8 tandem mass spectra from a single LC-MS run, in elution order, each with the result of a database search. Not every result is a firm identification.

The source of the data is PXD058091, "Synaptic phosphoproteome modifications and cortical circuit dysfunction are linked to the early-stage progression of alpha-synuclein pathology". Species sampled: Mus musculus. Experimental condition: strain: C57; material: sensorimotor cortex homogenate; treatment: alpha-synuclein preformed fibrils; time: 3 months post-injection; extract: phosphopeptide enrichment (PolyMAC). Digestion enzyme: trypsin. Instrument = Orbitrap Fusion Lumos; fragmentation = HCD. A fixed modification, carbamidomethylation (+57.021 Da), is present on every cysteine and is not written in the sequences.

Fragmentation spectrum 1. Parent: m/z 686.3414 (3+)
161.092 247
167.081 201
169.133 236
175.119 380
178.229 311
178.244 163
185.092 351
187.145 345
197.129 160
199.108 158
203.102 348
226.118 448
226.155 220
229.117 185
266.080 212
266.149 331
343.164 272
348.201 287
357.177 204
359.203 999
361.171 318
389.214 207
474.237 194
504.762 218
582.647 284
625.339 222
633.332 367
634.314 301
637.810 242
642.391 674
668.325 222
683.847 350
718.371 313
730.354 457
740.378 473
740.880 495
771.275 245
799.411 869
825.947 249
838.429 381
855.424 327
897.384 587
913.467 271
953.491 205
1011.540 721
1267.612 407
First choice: ITS[Phospho]PVLVGEENNVVHNQK
Estimated probability: 60%
Runners-up: IT[Phospho]SPVLVGEENNVVHNQK (prob. 25%)
Too few site-determining ions to place the modification firmly.
From protein: Rho guanine nucleotide exchange factor 12 (Arhgef12, Q8R4H2); Protein's organism: Mus musculus
Peaks accounted for (first sequence):
161.092 247 ?
167.081 201 ?
169.133 236 ?
175.119 380 ?
178.229 311 ?
178.244 163 ?
185.092 351 ?
187.145 345 a2
197.129 160 b2-H2O
199.108 158 ?
203.102 348 ?
226.118 448 ?
226.155 220 ?
229.117 185 ?
266.080 212 ?
266.149 331 ?
343.164 272 ?
348.201 287 ?
357.177 204 ?
359.203 999 ?
361.171 318 ?
389.214 207 y3
474.237 194 ?
504.762 218 ?
582.647 284 ?
625.339 222 y5
633.332 367 ?
634.314 301 y11++
637.810 242 ?
642.391 674 ?
668.325 222 ?
683.847 350 y12++
718.371 313 ?
730.354 457 ?
740.378 473 y13++
740.880 495 y13++ isotope
771.275 245 ?
799.411 869 ?
825.947 249 ?
838.429 381 y15++
855.424 327 ?
897.384 587 ?
913.467 271 ?
953.491 205 ?
1011.540 721 ?
1267.612 407 y11

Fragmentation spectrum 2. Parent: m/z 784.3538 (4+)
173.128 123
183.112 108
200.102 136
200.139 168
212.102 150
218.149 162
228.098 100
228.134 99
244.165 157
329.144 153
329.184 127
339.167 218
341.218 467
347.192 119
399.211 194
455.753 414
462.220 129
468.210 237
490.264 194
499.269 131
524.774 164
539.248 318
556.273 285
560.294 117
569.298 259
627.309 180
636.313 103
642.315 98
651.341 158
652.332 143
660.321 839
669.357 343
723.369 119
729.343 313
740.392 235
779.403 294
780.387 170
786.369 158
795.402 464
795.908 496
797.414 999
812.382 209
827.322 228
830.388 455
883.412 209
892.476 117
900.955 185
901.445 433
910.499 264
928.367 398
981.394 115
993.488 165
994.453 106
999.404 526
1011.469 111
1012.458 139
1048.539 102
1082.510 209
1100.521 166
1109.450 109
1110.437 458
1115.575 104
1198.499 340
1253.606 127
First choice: QNSDPTSEGPGPS[Phospho]PNPPSWVRPDNEAPPK
Estimated probability: 25%
Runners-up: QNSDPTS[Phospho]EGPGPSPNPPSWVRPDNEAPPK (prob. 10%); QNS[Phospho]DPTSEGPGPSPNPPSWVRPDNEAPPK (prob. 10%); QNSDPT[Phospho]SEGPGPSPNPPSWVRPDNEAPPK (prob. 5%); none of these (prob. 50%)
Too few site-determining ions to place the modification firmly.
Peaks accounted for (first sequence):
173.128 123 ?
183.112 108 ?
200.102 136 ?
200.139 168 ?
212.102 150 ?
218.149 162 ?
228.098 100 ?
228.134 99 ?
244.165 157 y2
329.144 153 ?
329.184 127 ?
339.167 218 ?
341.218 467 y3
347.192 119 ?
399.211 194 ?
455.753 414 ?
462.220 129 ?
468.210 237 ?
490.264 194 ?
499.269 131 ?
524.774 164 ?
539.248 318 ?
556.273 285 ?
560.294 117 ?
569.298 259 ?
627.309 180 ?
636.313 103 ?
642.315 98 ?
651.341 158 ?
652.332 143 ?
660.321 839 ?
669.357 343 ?
723.369 119 ?
729.343 313 ?
740.392 235 ?
779.403 294 ?
780.387 170 ?
786.369 158 ?
795.402 464 y14++
795.908 496 y14++ isotope
797.414 999 ?
812.382 209 ?
827.322 228 ?
830.388 455 ?
883.412 209 ?
892.476 117 ?
900.955 185 y16++
901.445 433 ?
910.499 264 ?
928.367 398 ?
981.394 115 ?
993.488 165 ?
994.453 106 ?
999.404 526 ?
1011.469 111 ?
1012.458 139 ?
1048.539 102 ?
1082.510 209 ?
1100.521 166 ?
1109.450 109 ?
1110.437 458 ?
1115.575 104 ?
1198.499 340 ?
1253.606 127 ?

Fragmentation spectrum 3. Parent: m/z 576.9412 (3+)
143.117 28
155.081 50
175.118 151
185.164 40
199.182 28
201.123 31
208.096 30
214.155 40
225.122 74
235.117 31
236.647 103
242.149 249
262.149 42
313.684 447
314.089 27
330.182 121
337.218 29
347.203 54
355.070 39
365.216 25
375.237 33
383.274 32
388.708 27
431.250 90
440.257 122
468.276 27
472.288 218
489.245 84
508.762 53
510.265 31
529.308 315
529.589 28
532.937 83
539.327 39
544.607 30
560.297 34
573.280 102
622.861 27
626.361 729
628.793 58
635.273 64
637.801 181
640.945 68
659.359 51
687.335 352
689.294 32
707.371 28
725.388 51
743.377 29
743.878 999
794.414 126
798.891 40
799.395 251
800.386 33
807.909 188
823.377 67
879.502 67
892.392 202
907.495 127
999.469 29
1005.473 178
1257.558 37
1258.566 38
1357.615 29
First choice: LLRS[Phospho]SADS[Phospho]LPGPISR
Estimated probability: 50%
Runners-up: LLRSS[Phospho]ADS[Phospho]LPGPISR (prob. 50%)
Too few site-determining ions to place the modification firmly.
From protein: Nuclear receptor coactivator 5 (Ncoa5, Q91W39); Protein's organism: Mus musculus
Peaks accounted for (first sequence):
143.117 28 ?
155.081 50 ?
175.118 151 y1
185.164 40 ?
199.182 28 a2
201.123 31 ?
208.096 30 ?
214.155 40 ?
225.122 74 ?
235.117 31 ?
236.647 103 y4++
242.149 249 ?
262.149 42 y2
313.684 447 y6++
314.089 27 ?
330.182 121 ?
337.218 29 ?
347.203 54 ?
355.070 39 ?
365.216 25 internal LPGP
375.237 33 y3
383.274 32 b3
388.708 27 ?
431.250 90 ?
440.257 122 ?
468.276 27 ?
472.288 218 y4
489.245 84 ?
508.762 53 ?
510.265 31 ?
529.308 315 y5
529.589 28 ?
532.937 83 ?
539.327 39 b5-H3PO4
544.607 30 ?
560.297 34 ?
573.280 102 ?
622.861 27 ?
626.361 729 y6
628.793 58 ?
635.273 64 ?
637.801 181 ?
640.945 68 ?
659.359 51 ?
687.335 352 ?
689.294 32 ?
707.371 28 ?
725.388 51 b7-H3PO4
743.377 29 ?
743.878 999 ?
794.414 126 ?
798.891 40 ?
799.395 251 ?
800.386 33 ?
807.909 188 ?
823.377 67 b7
879.502 67 ?
892.392 202 b8-H3PO4
907.495 127 ?
999.469 29 ?
1005.473 178 b9-H3PO4
1257.558 37 ?
1258.566 38 ?
1357.615 29 ?

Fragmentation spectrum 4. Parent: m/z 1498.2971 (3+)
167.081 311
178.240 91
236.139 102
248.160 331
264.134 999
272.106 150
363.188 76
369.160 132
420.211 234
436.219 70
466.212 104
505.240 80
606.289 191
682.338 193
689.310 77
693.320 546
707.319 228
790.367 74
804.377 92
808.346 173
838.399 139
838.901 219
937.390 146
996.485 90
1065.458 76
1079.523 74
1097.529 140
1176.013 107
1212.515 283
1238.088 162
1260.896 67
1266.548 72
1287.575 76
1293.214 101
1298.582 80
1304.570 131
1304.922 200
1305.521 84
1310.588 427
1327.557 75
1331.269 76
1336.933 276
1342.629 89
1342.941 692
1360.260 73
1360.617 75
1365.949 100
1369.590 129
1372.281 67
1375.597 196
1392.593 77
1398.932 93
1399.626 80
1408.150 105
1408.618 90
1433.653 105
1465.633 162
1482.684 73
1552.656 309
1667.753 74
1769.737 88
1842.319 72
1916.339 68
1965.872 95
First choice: MAS[Phospho]PPPSGPPSAAHTPFHQS[Phospho]PVEEKSEPQDFQEDSWGDTK
Estimated probability: 45%
Runners-up: MAS[Phospho]PPPSGPPSAAHT[Phospho]PFHQSPVEEKSEPQDFQEDSWGDTK (prob. 25%); MAS[Phospho]PPPSGPPSAAHTPFHQSPVEEKS[Phospho]EPQDFQEDSWGDTK (prob. 5%); MAS[Phospho]PPPSGPPS[Phospho]AAHTPFHQSPVEEKSEPQDFQEDSWGDTK (prob. 5%); none of these (prob. 20%)
Too few site-determining ions to place the modification firmly.
From protein: Microtubule-associated protein 1A (Map1a, Q9QYR6); Protein's organism: Mus musculus
Peaks accounted for (first sequence):
167.081 311 ?
178.240 91 ?
236.139 102 ?
248.160 331 y2
264.134 999 ?
272.106 150 b3-H3PO4
363.188 76 y3
369.160 132 b4-H3PO4
420.211 234 y4
436.219 70 internal PPPSG
466.212 104 b5-H3PO4
505.240 80 ?
606.289 191 y5
682.338 193 ?
689.310 77 ?
693.320 546 y6
707.319 228 b8-H3PO4
790.367 74 ?
804.377 92 b9-H3PO4
808.346 173 y7
838.399 139 ?
838.901 219 ?
937.390 146 y8
996.485 90 ?
1065.458 76 y9
1079.523 74 ?
1097.529 140 ?
1176.013 107 y20++
1212.515 283 y10
1238.088 162 ?
1260.896 67 ?
1266.548 72 ?
1287.575 76 ?
1293.214 101 ?
1298.582 80 ?
1304.570 131 ?
1304.922 200 ?
1305.521 84 ?
1310.588 427 ?
1327.557 75 y11
1331.269 76 ?
1336.933 276 ?
1342.629 89 ?
1342.941 692 ?
1360.260 73 ?
1360.617 75 ?
1365.949 100 ?
1369.590 129 ?
1372.281 67 ?
1375.597 196 ?
1392.593 77 ?
1398.932 93 ?
1399.626 80 ?
1408.150 105 ?
1408.618 90 ?
1433.653 105 ?
1465.633 162 ?
1482.684 73 ?
1552.656 309 y13
1667.753 74 ?
1769.737 88 b32-H2O++
1842.319 72 ?
1916.339 68 ?
1965.872 95 ?

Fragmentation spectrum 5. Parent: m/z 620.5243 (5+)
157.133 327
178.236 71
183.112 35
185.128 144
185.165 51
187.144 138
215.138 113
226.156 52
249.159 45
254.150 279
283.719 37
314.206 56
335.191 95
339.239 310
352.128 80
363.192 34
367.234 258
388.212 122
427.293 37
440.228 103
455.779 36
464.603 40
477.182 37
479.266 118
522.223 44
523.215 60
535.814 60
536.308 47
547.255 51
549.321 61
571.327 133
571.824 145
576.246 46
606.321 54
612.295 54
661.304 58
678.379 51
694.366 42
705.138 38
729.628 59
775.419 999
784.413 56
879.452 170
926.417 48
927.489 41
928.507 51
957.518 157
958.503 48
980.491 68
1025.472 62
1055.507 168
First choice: ALSDHHVYLEGTLLKPNMVTPGHACPIK
Estimated probability: 60%
Runners-up: none of these (prob. 40%)
Peaks accounted for:
157.133 327 a2
178.236 71 ?
183.112 35 ?
185.128 144 b2
185.165 51 ?
187.144 138 internal TL-CO
215.138 113 internal TL
226.156 52 internal KP
249.159 45 ?
254.150 279 b3-H2O
283.719 37 ?
314.206 56 ?
335.191 95 ?
339.239 310 y3-H2O
352.128 80 ?
363.192 34 y6++
367.234 258 ?
388.212 122 ?
427.293 37 ?
440.228 103 y8++
455.779 36 ?
464.603 40 ?
477.182 37 internal SDHH
479.266 118 ?
522.223 44 ?
523.215 60 ?
535.814 60 ?
536.308 47 ?
547.255 51 ?
549.321 61 ?
571.327 133 ?
571.824 145 ?
576.246 46 ?
606.321 54 ?
612.295 54 ?
661.304 58 b6
678.379 51 ?
694.366 42 ?
705.138 38 ?
729.628 59 ?
775.419 999 ?
784.413 56 ?
879.452 170 y8
926.417 48 ?
927.489 41 ?
928.507 51 ?
957.518 157 ?
958.503 48 ?
980.491 68 y9
1025.472 62 ?
1055.507 168 ?

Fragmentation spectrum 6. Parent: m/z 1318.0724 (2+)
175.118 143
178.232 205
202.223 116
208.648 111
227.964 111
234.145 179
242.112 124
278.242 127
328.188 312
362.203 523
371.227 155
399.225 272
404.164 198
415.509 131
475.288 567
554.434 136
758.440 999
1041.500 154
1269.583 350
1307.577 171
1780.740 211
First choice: LVDAICDKMS[Phospho]DSMDTDPSVLGASK
Estimated probability: 35%
Runners-up: LVDAICDKMSDS[Phospho]MDTDPSVLGASK (prob. 30%); LVDAICDKMSDSMDT[Phospho]DPSVLGASK (prob. 25%)
Too few site-determining ions to place the modification firmly.
From protein: Ras-related protein Rab-3B (Rab3b, Q9CZT8); Protein's organism: Mus musculus
Peaks accounted for (first sequence):
175.118 143 ?
178.232 205 ?
202.223 116 ?
208.648 111 ?
227.964 111 ?
234.145 179 y2
242.112 124 ?
278.242 127 ?
328.188 312 b3
362.203 523 y4
371.227 155 a4
399.225 272 b4
404.164 198 ?
415.509 131 ?
475.288 567 y5
554.434 136 ?
758.440 999 y8
1041.500 154 ?
1269.583 350 ?
1307.577 171 ?
1780.740 211 ?

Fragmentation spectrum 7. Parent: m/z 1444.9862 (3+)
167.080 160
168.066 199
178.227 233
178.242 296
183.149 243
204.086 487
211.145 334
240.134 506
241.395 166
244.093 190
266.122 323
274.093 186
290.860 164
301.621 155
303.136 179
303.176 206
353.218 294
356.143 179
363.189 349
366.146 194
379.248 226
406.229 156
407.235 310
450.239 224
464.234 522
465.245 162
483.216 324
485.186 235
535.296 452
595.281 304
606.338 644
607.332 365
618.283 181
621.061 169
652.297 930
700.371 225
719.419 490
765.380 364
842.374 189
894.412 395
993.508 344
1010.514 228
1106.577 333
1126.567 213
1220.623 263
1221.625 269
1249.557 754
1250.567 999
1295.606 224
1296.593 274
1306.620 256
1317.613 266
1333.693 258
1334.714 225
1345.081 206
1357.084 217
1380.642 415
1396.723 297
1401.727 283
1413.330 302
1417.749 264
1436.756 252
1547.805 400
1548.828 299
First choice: GLVHQAICNLNIT[Phospho]LPIYAKESES[Phospho]DQEPEEEIGMTSEK
Estimated probability: 35%
Runners-up: GLVHQAICNLNIT[Phospho]LPIYAKES[Phospho]ESDQEPEEEIGMTSEK (prob. 35%); GLVHQAICNLNIT[Phospho]LPIY[Phospho]AKESESDQEPEEEIGMTSEK (prob. 10%); none of these (prob. 20%)
Too few site-determining ions to place the modification firmly.
Peaks accounted for (first sequence):
167.080 160 ?
168.066 199 ?
178.227 233 ?
178.242 296 ?
183.149 243 ?
204.086 487 ?
211.145 334 ?
240.134 506 ?
241.395 166 ?
244.093 190 ?
266.122 323 ?
274.093 186 ?
290.860 164 ?
301.621 155 ?
303.136 179 ?
303.176 206 ?
353.218 294 ?
356.143 179 internal EPE
363.189 349 y3
366.146 194 ?
379.248 226 ?
406.229 156 ?
407.235 310 b4
450.239 224 ?
464.234 522 y4
465.245 162 ?
483.216 324 ?
485.186 235 internal EPEE
535.296 452 b5
595.281 304 y5
606.338 644 b6
607.332 365 ?
618.283 181 ?
621.061 169 ?
652.297 930 y6
700.371 225 ?
719.419 490 b7
765.380 364 y7
842.374 189 ?
894.412 395 y8
993.508 344 b9
1010.514 228 ?
1106.577 333 b10
1126.567 213 ?
1220.623 263 b11
1221.625 269 b11 isotope
1249.557 754 y11
1250.567 999 y11 isotope
1295.606 224 ?
1296.593 274 ?
1306.620 256 ?
1317.613 266 ?
1333.693 258 b12
1334.714 225 ?
1345.081 206 y23-NH3++
1357.084 217 ?
1380.642 415 ?
1396.723 297 ?
1401.727 283 ?
1413.330 302 ?
1417.749 264 ?
1436.756 252 ?
1547.805 400 ?
1548.828 299 ?

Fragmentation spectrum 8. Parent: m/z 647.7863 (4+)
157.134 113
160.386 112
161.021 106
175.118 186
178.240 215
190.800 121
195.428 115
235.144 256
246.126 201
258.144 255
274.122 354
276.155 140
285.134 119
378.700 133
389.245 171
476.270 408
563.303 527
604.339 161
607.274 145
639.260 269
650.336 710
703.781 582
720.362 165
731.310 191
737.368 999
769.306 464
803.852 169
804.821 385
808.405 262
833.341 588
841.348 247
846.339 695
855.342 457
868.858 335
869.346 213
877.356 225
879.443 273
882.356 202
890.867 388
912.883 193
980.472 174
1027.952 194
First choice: LCYVALGFEQEM[Oxidation]AT[Phospho]AASSSSLEK
Estimated probability: 55%
Runners-up: LCY[Phospho]VALGFEQEM[Oxidation]ATAASSSSLEK (prob. 30%)
Too few site-determining ions to place the modification firmly.
From protein: Actin, cytoplasmic 1 (Actb, Q3TIJ9); Protein's organism: Mus musculus
Peaks accounted for (first sequence):
157.134 113 ?
160.386 112 ?
161.021 106 ?
175.118 186 ?
178.240 215 ?
190.800 121 ?
195.428 115 ?
235.144 256 ?
246.126 201 a2
258.144 255 y2-H2O
274.122 354 b2
276.155 140 y2
285.134 119 ?
378.700 133 ?
389.245 171 ?
476.270 408 y4
563.303 527 y5
604.339 161 ?
607.274 145 ?
639.260 269 ?
650.336 710 y6
703.781 582 ?
720.362 165 ?
731.310 191 ?
737.368 999 y7
769.306 464 ?
803.852 169 ?
804.821 385 ?
808.405 262 y8
833.341 588 ?
841.348 247 ?
846.339 695 ?
855.342 457 ?
868.858 335 ?
869.346 213 ?
877.356 225 ?
879.443 273 y9
882.356 202 ?
890.867 388 ?
912.883 193 ?
980.472 174 ?
1027.952 194 ?